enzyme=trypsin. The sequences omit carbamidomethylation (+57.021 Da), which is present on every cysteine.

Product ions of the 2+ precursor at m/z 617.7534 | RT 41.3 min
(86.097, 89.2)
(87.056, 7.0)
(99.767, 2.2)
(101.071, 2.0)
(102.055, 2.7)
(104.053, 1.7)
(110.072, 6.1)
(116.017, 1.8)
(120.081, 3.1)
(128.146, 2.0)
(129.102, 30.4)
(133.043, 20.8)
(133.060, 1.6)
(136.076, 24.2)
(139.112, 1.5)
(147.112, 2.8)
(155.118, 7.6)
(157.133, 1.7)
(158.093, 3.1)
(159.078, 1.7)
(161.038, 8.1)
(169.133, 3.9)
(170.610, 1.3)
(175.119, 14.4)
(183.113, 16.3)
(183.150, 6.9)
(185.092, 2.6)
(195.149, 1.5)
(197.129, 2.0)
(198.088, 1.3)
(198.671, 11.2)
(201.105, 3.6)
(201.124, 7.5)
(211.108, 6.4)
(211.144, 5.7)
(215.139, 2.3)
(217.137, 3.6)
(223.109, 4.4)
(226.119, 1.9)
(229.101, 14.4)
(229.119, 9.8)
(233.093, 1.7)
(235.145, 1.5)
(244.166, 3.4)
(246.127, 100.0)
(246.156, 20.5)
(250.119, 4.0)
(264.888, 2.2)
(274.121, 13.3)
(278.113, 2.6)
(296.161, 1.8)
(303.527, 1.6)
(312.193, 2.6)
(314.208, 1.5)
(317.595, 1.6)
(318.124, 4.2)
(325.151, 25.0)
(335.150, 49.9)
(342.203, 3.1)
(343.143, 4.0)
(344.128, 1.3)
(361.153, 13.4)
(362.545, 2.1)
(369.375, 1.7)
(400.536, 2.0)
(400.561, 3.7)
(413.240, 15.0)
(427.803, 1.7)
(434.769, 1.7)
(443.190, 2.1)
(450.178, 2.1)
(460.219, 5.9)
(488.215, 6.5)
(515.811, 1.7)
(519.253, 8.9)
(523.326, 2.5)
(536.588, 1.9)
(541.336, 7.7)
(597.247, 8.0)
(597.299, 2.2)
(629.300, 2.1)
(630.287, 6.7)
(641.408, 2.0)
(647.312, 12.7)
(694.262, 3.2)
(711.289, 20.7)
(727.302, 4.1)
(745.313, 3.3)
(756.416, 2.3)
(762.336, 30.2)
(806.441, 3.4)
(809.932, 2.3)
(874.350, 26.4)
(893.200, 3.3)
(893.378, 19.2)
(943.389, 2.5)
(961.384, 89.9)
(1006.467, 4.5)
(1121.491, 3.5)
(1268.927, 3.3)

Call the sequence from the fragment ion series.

Precursor at m/z 617.7534 and 2+, hence neutral mass 1233.492 Da.

y ions, from the C-terminus, starting at water plus a proton (19.018):
y1 175.119: +156.101 = R
y2 335.150: +160.031 = C(+57.02)
y3 450.178: +115.028 = D
y4 597.247: +147.069 = F
y5 711.289: +114.042 = N
y6 874.350: +163.061 = Y
y7 961.384: +87.034 = S
The whole peptide (MH+) lies 273.12 above the last y ion, matching a gap, perhaps C(+57.02) + L/I, or S + W

b series | from N-terminus | start H+ (1.007):
b2 274.121: +273.114 = a gap, perhaps C(+57.02) + L/I, or S + W
b3 361.153: +87.032 = S

From these steps alone: [273.114 Da]SYNFDCR.

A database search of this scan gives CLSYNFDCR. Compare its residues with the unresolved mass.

- C(+57.02)L: calculated 273.115, observed 273.114
Calculated mass 1233.491 Da; observed 1233.492 Da.

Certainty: confident, 99%
Assigned peaks:
* 86.097 = L/I immonium
* 87.056 = N immonium
* 120.081 = F immonium
* 133.043 = a1
* 136.076 = Y immonium
* 158.093 = y1-NH3
* 175.119 = y1
* 183.113 = LS-H2O internal
* 201.124 = LS internal
* 246.127 = a2
* 250.119 = YN-CO internal
* 274.121 = b2
* 278.113 = YN internal
* 318.124 = y2-NH3
* 335.150 = y2
* 343.143 = b3-H2O
* 361.153 = b3
* 450.178 = y3
* 597.247 = y4
* 694.262 = y5-NH3
* 711.289 = y5
* 874.350 = y6
* 961.384 = y7
Likely also present: LDLMDQGTDAR/2 at m/z 617.79, with b2 229.119, y2 246.156, b3 342.203, y5 519.253, y6 647.312, y7 762.336, y8 893.378, y9 1006.467, y10 1121.491